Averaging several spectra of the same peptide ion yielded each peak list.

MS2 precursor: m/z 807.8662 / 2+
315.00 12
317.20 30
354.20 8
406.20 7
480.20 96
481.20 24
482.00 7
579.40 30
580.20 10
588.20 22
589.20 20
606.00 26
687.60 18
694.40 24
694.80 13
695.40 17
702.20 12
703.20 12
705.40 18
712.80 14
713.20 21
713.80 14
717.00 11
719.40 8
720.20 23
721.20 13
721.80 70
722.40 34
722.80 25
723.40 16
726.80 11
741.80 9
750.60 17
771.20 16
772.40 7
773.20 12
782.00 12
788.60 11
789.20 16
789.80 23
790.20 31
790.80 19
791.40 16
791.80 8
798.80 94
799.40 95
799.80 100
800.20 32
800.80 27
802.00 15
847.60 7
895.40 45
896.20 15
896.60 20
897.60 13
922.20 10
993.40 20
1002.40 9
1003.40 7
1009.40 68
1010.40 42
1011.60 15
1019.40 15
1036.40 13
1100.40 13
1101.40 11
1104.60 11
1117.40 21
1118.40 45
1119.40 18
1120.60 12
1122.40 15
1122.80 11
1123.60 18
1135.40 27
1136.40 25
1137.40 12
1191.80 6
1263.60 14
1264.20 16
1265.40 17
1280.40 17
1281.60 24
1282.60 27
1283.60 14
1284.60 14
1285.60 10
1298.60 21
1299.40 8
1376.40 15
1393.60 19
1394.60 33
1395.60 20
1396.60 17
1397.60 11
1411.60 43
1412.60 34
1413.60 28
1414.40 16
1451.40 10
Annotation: 317.20: y3, 480.20: y4, 579.40: y5, 694.40: y6, 895.40: y8, 1009.40: y9, 1122.40: y10, 1282.60: y11, 721.80: y12^2+, 720.20: b6, 1036.40: b9, 1135.40: b10, 1298.60: b11, 1411.60: b12, 315.00: b3-H2O, 588.20: b5-H2O, 702.20: b6-H2O, 703.20: b6-NH3, 789.20: b7-H2O, 790.20: b7-NH3, 1117.40: b10-H2O, 1118.40: b10-NH3, 1280.40: b11-H2O, 1393.60: b12-H2O, 798.80: parent-H2O^2+, 799.80: parent-NH3^2+, 481.20: y4 iso1, 721.20: b6 iso1, 1010.40: y9 iso1, 1119.40: b10-NH3 iso1, 1283.60: y11 iso1, 1299.40: b11 iso1, 1412.60: b12 iso1
Top candidate: ATC[Carbamidomethyl]C[Carbamidomethyl]LNSNDVYIGK (prob. 0.99)
Calculated monoisotopic mass: 1613.7178 Da; Share of listed intensity explained: 49%; Bond coverage: 10 of 13

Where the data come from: Species sampled: Danio rerio. Precursor fragmentation: CID. Fragment m/z values are accurate only to about 0.5.